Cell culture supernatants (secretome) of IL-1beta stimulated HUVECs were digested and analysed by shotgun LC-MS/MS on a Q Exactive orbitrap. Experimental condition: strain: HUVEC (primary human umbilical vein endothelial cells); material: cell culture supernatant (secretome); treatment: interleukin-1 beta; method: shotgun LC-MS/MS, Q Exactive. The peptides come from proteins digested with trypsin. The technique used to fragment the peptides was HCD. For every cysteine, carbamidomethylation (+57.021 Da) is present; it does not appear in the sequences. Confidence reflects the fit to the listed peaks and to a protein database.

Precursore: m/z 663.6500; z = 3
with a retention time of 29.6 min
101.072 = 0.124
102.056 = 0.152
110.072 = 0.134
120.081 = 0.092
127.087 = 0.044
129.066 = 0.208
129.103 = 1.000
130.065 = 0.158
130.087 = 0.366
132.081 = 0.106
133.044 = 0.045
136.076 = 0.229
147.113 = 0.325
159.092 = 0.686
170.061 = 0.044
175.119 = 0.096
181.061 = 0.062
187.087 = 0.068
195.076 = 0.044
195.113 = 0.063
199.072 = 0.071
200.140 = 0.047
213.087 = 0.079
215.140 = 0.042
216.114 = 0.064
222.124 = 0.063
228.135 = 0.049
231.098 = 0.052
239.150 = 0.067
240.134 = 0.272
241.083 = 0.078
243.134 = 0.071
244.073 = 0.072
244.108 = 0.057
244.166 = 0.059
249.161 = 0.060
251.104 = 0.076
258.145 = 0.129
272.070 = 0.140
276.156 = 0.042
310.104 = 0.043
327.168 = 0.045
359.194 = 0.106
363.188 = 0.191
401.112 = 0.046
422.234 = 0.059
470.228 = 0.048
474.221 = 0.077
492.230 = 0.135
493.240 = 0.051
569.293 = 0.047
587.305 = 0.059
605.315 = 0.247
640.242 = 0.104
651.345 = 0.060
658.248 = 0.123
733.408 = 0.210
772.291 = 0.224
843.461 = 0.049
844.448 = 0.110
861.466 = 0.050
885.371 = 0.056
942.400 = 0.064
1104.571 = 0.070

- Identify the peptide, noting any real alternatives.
  1) (pyro)-QCEKENLGWQKLESEK: 0.99

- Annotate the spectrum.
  {"101.072": "Imm-Q", "102.056": "Imm-E", "129.103": "y1-H2O", "130.087": "y1-NH3", "133.044": "Imm-C(cam)", "147.113": "y1", "159.092": "Imm-W", "200.140": "internal-NL-CO", "215.140": "internal-LE-CO", "216.114": "internal-GW-CO", "228.135": "internal-NL", "243.134": "internal-LE", "244.073": "a2", "244.108": "internal-GW", "258.145": "y2-H2O", "272.070": "b2", "276.156": "y2", "363.188": "y3", "401.112": "b3", "422.234": "y7-H2O^2+", "474.221": "y4-H2O", "492.230": "y4", "587.305": "y5-H2O", "605.315": "y5", "640.242": "b5-H2O", "658.248": "b5", "733.408": "y6", "772.291": "b6", "843.461": "y7-H2O", "844.448": "y7-NH3", "861.466": "y7", "885.371": "b7", "942.400": "b8", "1104.571": "y9"}

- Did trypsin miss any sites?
  Number missed: 2, directly after K4 and K11.